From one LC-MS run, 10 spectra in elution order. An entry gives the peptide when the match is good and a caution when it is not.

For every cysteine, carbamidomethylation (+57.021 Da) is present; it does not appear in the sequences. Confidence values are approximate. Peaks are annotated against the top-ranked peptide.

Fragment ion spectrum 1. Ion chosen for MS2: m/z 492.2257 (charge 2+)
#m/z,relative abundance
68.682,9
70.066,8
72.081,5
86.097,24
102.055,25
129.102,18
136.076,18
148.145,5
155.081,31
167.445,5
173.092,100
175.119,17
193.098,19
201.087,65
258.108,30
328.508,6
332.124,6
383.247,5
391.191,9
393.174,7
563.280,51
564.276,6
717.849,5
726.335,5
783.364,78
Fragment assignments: 175.12 = y1 +R; 391.19 = y3 +SE; 563.28 = y5 +AT; 726.34 = y6 +Y; 783.36 = y7 +G; 201.09 = b2 +AE; 258.11 = b3 +G; 173.09 = a2; 393.17 = internal GYAT; 102.06 = imm E; 136.08 = imm Y
Match: AEGYATSER
Estimated confidence: very strong, 99%
Molecular formula: C40H62N12O17
Precursor error: +1.3 ppm
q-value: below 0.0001

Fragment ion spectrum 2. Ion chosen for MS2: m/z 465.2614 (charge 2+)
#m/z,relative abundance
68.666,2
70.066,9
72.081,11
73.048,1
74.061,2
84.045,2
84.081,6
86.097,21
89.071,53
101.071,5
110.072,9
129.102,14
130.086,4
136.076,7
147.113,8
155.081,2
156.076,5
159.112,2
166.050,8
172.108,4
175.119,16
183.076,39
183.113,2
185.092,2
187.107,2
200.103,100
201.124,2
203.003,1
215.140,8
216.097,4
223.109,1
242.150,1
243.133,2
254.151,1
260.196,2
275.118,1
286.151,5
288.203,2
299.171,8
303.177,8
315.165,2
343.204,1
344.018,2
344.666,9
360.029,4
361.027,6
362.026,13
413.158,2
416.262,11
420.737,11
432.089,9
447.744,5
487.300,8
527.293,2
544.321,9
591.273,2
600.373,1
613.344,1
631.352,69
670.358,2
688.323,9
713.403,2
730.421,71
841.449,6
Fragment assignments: 175.12 = y1 +R; 303.18 = y2 +Q; 416.26 = y3 +I; 544.32 = y4 +Q; 631.35 = y5 +S; 730.42 = y6 +V; 200.10 = b2 +AQ; 299.17 = b3 +V; 286.15 = y2-NH3; 527.29 = y4-NH3; 613.34 = y5-H2O; 841.45 = y7-NH3; 420.74 = y7-H2O++; 183.08 = b2-NH3; 172.11 = a2; 159.11 = internal VS-CO; 187.11 = internal VS; 216.10 = internal SQ; 242.15 = internal QI; 315.17 = internal QVS; 72.08 = imm V; 84.05 = imm Q-NH3; 86.10 = imm L/I; 101.07 = imm Q
Match: AQVSQIQR
Estimated confidence: very strong, 99%
Molecular formula: C38H68N14O13
Precursor error: -0.8 ppm
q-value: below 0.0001

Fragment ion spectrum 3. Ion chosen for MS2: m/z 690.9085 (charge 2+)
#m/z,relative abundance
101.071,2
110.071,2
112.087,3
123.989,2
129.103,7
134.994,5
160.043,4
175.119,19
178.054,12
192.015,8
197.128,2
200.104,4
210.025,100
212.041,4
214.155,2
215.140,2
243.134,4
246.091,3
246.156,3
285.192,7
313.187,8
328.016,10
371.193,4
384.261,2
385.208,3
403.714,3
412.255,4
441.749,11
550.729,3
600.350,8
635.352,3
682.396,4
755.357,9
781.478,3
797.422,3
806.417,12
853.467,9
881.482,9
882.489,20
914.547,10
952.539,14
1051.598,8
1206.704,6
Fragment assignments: 175.12 = y1 +R; 600.35 = y5; 200.10 = b3 +AGA; 313.19 = b4 +L; 412.26 = b5 +V; 781.48 = b8 +VNR; 1206.70 = b12; 853.47 = y7-NH3; 952.54 = y8-NH3; 1051.60 = y9-NH3; 101.07 = a2; 285.19 = a4; 384.26 = a5; 682.40 = precursor-NH3++; 112.09 = imm R-NH3
Match: AGALVVNRPQSLR
Estimated confidence: strong, 90%
Molecular formula: C59H105N21O17
Precursor error: +2.0 ppm
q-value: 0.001

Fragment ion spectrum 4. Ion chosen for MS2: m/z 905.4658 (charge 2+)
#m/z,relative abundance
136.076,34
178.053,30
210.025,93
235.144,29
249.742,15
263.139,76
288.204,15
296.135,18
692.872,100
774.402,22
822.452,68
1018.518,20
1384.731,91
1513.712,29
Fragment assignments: 822.45 = y7; 1384.73 = y13; 692.87 = y13++; 774.40 = y14++ +Y; 263.14 = b2 +VY; 235.14 = a2; 296.14 = internal ASH; 136.08 = imm Y
Match: VYYPGLASHPQHELAK
Estimated confidence: weak, 60%

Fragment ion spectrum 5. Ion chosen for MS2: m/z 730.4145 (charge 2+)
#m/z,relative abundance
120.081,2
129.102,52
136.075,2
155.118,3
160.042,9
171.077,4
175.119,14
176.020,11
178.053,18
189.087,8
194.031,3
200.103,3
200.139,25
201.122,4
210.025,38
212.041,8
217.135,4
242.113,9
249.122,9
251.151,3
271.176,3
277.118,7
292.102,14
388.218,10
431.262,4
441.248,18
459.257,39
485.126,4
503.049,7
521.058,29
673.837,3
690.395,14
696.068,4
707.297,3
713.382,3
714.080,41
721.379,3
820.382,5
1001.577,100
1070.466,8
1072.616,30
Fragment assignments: 175.12 = y1 +R; 690.40 = y6; 1001.58 = y9 +PTL; 1072.62 = y10 +A; 189.09 = b2 +ST; 388.22 = b4 +AK; 459.26 = b5 +A; 171.08 = b2-H2O; 242.11 = b3-H2O; 441.25 = b5-H2O; 431.26 = a5; 200.14 = internal AK; 201.12 = internal SI; 271.18 = internal AKA; 120.08 = imm F
Match: STAKAPTLPASIFR
Estimated confidence: strong, 90%
Molecular formula: C66H110N18O19
Precursor error: -3.4 ppm
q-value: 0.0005

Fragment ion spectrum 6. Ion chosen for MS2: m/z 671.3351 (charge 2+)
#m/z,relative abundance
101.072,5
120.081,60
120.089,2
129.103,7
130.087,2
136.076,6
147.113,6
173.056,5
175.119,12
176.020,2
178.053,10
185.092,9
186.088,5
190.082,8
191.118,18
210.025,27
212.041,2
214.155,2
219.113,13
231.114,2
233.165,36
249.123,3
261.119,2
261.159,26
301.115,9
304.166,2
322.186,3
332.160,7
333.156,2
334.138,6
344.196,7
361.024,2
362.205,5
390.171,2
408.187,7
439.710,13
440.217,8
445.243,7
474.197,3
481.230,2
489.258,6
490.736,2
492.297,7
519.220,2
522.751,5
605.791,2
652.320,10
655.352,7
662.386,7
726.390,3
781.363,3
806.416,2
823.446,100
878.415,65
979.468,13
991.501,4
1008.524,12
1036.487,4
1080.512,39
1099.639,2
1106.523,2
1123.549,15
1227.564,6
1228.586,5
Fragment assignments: 175.12 = y1 +R; 322.19 = y2 +F; 492.30 = y4 +GI; 655.35 = y5 +Y; 726.39 = y6 +A; 823.45 = y7 +P; 1008.52 = y9 +GQ; 1123.55 = y10 +D; 219.11 = b2 +FA; 334.14 = b3 +D; 519.22 = b5 +GQ; 806.42 = y7-NH3; 991.50 = y9-NH3; 1106.52 = y10-NH3; 191.12 = a2; 173.06 = internal DG; 186.09 = internal GQ; 233.17 = internal IF-CO; 261.16 = internal IF; 301.12 = internal DGQ; 332.16 = internal PAY; 101.07 = imm Q; 120.08 = imm F; 136.08 = imm Y
Match: FADGQPAYGIFR
Estimated confidence: very strong, 99%
Molecular formula: C63H88N16O17
Precursor error: +3.2 ppm
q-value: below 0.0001

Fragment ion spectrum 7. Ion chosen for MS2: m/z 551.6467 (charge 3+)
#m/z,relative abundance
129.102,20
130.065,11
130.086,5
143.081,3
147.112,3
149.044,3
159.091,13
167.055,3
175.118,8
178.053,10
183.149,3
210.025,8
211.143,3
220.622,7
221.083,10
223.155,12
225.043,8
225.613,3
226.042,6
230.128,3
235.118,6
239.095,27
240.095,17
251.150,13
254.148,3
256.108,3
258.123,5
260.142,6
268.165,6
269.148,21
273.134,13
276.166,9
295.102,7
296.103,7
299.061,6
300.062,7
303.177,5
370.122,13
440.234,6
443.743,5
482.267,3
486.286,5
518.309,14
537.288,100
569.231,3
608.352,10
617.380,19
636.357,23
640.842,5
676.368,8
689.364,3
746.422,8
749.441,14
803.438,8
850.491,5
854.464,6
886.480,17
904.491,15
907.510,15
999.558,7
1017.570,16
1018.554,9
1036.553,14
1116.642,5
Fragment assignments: 175.12 = y1 +R; 303.18 = y3 +GA; 440.23 = y4 +H; 220.62 = y4++; 537.29 = y5 +P; 269.15 = y5++; 636.36 = y6 +V; 749.44 = y7 +L; 850.49 = y8 +T; 907.51 = y9 +G; 1036.55 = y10 +E; 251.15 = b2 +HL; 518.31 = b5 +GPL; 617.38 = b6 +V; 746.42 = b7 +E; 803.44 = b8 +G; 904.49 = b9 +T; 1017.57 = b10 +L; 1116.64 = b11 +V; 886.48 = b9-H2O; 443.74 = b9-H2O++; 999.56 = b10-H2O; 223.16 = a2; 183.15 = internal PL-CO; 211.14 = internal PL; 235.12 = internal PH; 268.17 = internal LGP
Match: HLGPLVEGTLVPHGAR
Estimated confidence: very strong, 99%
Molecular formula: C74H121N23O20
Precursor error: +1.5 ppm
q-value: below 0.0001

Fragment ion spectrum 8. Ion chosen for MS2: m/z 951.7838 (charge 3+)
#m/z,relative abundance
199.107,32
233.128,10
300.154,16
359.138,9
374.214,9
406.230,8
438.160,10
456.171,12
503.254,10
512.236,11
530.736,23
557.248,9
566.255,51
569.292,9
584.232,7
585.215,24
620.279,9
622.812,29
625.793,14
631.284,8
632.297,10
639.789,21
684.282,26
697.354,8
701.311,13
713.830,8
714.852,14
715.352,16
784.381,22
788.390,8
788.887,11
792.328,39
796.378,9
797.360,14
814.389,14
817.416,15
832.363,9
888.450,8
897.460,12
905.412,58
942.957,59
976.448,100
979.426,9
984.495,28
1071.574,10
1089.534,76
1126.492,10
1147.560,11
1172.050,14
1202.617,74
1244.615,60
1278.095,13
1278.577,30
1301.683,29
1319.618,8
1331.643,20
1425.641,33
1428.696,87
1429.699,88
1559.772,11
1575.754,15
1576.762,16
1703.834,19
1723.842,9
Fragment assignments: 406.23 = y4; 569.29 = y5 +Y; 697.35 = y6 +Q; 784.38 = y7 +S; 897.46 = y8 +L; 984.50 = y9 +S; 1147.56 = y10 +Y; 1244.62 = y11 +P; 622.81 = y11++; 1331.64 = y12 +S; 1428.70 = y13 +P; 714.85 = y13++; 1575.75 = y14 +F; 788.39 = y14++; 199.11 = b2 +TP; 300.15 = b3 +T; 512.24 = b5 +PD; 530.74 = b10++; 566.26 = b11++ +A; 1278.58 = b12 +F; 639.79 = b12++; 1425.64 = b13 +F; 557.25 = b11-H2O++; 620.28 = internal PAEHNA; 715.35 = y13++ isotope; 788.89 = y14++ isotope; 1429.70 = y13 isotope; 1576.76 = y14 isotope
Match: TPTPDPAEHNAFFPSPYSLSQYTSAK
Estimated confidence: very strong, 99%
Molecular formula: C130H185N31O42
Precursor error: +0.1 ppm
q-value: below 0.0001

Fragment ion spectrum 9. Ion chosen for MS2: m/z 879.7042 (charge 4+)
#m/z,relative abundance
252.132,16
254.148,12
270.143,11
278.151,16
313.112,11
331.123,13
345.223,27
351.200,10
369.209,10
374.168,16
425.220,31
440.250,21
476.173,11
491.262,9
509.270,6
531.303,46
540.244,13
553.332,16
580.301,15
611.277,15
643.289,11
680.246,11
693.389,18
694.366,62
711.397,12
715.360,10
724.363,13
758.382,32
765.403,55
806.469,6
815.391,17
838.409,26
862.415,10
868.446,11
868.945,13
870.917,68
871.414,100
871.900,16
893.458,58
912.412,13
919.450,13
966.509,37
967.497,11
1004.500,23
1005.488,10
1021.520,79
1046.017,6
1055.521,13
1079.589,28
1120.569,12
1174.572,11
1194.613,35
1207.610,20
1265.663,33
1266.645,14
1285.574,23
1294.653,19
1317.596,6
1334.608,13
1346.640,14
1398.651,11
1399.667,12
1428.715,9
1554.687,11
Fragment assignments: 345.22 = y3 +LGR; 531.30 = y4 +W; 694.37 = y5 +Y; 765.40 = y6 +A; 893.46 = y7 +Q; 1021.52 = y8 +Q; 1120.57 = y9 +V; 1207.61 = y10 +S; 1294.65 = y11 +S; 1346.64 = y23++; 369.21 = b4; 440.25 = b5 +A; 711.40 = b8 +TVA; 868.45 = b17++; 1004.50 = y8-NH3; 254.15 = b3-H2O; 351.20 = b4-H2O; 693.39 = b8-H2O; 806.47 = b9-H2O; 1046.02 = b20-H2O++; 252.13 = internal PAT-H2O; 270.14 = internal PAT; 374.17 = internal PFE; 553.33 = internal PATVAL; 868.95 = b17++ isotope
Match: LSAPATVALPTAQDRDQPFELSSVQQAYWLGR
Estimated confidence: strong, 90%
Molecular formula: C157H243N43O49
Precursor error: +0.9 ppm
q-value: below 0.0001
Likely co-fragmented peptide: ENSYADIKNLADFMK/2 at m/z 879.92, with 278.15 = y2; 331.12 = b3; 425.22 = y3; 540.24 = y4; 680.25 = b6; 724.36 = y6; 838.41 = y7; 966.51 = y8; 1079.59 = y9; 1194.61 = y10; 1334.61 = b12; 1428.72 = y12

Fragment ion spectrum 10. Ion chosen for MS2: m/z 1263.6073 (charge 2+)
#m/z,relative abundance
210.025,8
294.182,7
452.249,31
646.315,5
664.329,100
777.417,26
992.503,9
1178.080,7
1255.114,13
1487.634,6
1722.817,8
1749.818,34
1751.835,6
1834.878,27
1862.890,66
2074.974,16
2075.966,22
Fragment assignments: 294.18 = y2 +FK; 452.25 = y4 +GT; 664.33 = y6 +PD; 777.42 = y7 +I; 1749.82 = b15; 1862.89 = b16 +I; 2074.97 = b18 +PD; 646.32 = y6-H2O; 1255.11 = precursor-NH3++; 2075.97 = b18 isotope
Match: GDQSEWERDISLAYVIPDGTFK
Estimated confidence: weak, 60%

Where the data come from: Sample: Pseudomonas aeruginosa PAO1. Peptides were produced with trypsin as the protease. Instrument = Q Exactive.